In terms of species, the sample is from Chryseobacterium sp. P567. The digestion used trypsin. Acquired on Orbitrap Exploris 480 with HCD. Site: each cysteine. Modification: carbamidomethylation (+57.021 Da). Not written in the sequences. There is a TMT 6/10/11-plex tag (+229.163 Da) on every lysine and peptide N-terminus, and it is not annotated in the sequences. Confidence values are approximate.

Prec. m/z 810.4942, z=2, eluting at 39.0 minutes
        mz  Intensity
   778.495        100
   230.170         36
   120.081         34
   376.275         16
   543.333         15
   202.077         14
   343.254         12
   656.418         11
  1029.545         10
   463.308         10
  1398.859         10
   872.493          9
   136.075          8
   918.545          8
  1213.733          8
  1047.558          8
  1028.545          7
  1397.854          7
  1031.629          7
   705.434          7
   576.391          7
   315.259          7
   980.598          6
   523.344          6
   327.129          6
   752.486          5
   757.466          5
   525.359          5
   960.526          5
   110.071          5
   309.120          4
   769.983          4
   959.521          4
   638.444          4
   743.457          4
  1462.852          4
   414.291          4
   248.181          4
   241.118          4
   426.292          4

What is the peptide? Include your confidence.
LM[Oxidation]VLNVELSK
Conf.: near certain

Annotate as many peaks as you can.
376.275	y1
463.308	y2
576.391	y3
705.434	y4
918.545	y6
1031.629	y7
343.254	b1
1213.733	y9-CH4SO
426.292	b2-CH4SO
525.359	b3-CH4SO
638.444	b4-CH4SO
752.486	b5-CH4SO
980.598	b7-CH4SO
315.259	a1
778.495	precursor-CH4SO²⁺
230.170	cleaved tag

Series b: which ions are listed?
b1.

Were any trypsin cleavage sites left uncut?
Missed cleavages: none.